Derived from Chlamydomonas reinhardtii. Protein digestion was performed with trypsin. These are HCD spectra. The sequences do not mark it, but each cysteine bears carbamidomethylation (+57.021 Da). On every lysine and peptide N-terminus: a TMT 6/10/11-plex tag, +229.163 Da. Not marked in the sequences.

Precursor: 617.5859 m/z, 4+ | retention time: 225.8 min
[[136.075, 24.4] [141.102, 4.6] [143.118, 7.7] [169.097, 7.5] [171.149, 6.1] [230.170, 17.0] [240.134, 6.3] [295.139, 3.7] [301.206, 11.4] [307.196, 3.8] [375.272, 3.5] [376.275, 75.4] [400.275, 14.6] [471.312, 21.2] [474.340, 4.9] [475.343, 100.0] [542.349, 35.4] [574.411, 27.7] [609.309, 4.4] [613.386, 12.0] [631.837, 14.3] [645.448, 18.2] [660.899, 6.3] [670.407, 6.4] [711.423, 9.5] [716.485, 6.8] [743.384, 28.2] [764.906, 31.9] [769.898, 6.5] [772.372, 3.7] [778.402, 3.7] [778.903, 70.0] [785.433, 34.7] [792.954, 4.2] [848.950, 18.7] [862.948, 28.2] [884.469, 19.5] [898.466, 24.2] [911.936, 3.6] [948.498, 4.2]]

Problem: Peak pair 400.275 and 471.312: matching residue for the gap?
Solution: The spacing of 71.037 matches alanine (A), whose residue mass is 71.037.

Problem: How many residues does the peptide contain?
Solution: Its length is 21 residues.

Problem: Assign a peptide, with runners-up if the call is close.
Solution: AVAAAGDYTGRPGS(+79.97)APAAVVK 98%

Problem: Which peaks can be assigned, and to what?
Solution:
Y immonium	136.075
int. AP-CO	141.102
int. AP	169.097
whole tag	230.170
int. APA	240.134
b1	301.206
y1	376.275
b2	400.275
b3	471.312
y2	475.343
b4	542.349
y3	574.411
b5	613.386
b11(2+)	631.837
y4	645.448
y12-H3PO4(2+)	660.899
b6	670.407
y13-H3PO4(2+)	711.423
y5	716.485
b14-H3PO4(2+)	743.384
b15-H3PO4(2+)	778.903
b7	785.433
y14-H3PO4(2+)	792.954
b17-H3PO4(2+)	862.948
b18-H3PO4(2+)	898.466
b17(2+)	911.936
b8	948.498

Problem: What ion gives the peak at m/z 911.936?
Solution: Peak at m/z 911.936, assigned b17(2+): the first 17 residues (AVAAAGDYTGRPGSAPA), charge 2+.

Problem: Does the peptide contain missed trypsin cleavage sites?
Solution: Zero missed sites.

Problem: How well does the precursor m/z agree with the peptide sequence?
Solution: The expected m/z is 617.5832, making the error +4.3 ppm.